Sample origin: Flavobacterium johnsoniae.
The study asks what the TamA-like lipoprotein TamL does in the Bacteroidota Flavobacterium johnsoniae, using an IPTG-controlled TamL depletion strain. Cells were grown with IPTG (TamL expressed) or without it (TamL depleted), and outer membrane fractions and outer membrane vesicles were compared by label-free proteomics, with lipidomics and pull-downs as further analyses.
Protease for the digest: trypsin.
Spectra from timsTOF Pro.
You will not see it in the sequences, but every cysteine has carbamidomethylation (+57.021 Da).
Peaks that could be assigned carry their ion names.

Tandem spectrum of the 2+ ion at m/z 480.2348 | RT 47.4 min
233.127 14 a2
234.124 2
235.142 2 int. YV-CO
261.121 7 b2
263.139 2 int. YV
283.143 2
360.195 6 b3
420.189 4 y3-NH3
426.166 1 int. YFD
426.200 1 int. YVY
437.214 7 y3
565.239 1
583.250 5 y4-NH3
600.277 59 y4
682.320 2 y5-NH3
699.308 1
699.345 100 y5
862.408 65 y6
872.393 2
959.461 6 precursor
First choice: PYVYFDR (prob. 99%)
Theoretical neutral mass: 958.4549 Da | Precursor mass error: +0.2 ppm | Source protein: Uncharacterized protein (SAMN05444388_11023, A0A1M5SJM9) | Location: 101-107 | Protein's organism: Flavobacterium johnsoniae | Residues the ladder does not order: F5-R7